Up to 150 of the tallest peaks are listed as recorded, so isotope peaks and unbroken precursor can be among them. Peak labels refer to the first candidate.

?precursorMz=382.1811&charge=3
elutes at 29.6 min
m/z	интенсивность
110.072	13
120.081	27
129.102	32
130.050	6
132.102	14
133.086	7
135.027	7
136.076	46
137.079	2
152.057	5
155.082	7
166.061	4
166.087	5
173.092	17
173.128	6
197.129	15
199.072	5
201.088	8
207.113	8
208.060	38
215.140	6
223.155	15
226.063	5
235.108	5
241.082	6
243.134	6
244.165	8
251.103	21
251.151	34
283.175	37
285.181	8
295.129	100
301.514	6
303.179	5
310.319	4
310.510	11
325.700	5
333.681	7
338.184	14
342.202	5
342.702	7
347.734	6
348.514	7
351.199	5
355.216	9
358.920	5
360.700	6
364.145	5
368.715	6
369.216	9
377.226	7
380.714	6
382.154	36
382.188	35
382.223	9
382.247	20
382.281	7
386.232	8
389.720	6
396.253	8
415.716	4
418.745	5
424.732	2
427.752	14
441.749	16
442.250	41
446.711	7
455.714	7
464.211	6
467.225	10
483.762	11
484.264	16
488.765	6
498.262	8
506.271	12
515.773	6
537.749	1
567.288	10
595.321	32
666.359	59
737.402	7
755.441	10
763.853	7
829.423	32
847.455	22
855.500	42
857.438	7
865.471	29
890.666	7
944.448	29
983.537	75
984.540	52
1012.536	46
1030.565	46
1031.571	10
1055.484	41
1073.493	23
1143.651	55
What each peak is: 338.184 (y2); 467.225 (y3); 595.321 (y4); 666.359 (y5); 333.681 (y5²⁺); 829.423 (y6); 944.448 (y7); 1073.493 (y8); 201.088 (b2); 464.211 (y7-NH3²⁺); 1055.484 (y8-H2O); 173.092 (a2); 136.076 (immonium Y); 137.079 (immonium Y 13C)
Best match: AEDYAKERY 0.99
Mods: none
Calculated monoisotopic mass: 1143.5197 Da
Error: +1.6 ppm
Cleavages seen: 7 of 8
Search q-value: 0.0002
Source protein: Aspartate--tRNA ligase, cytoplasmic (DARS1, P14868)
Measured neutral mass: 1143.521 Da
Stretches of unproven order: R8-Y9

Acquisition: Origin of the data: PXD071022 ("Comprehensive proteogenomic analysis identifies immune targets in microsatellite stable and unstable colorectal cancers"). Taxonomy: Homo sapiens. Peptides analyzed as is, no protease digest. Data acquired on Orbitrap Ascend.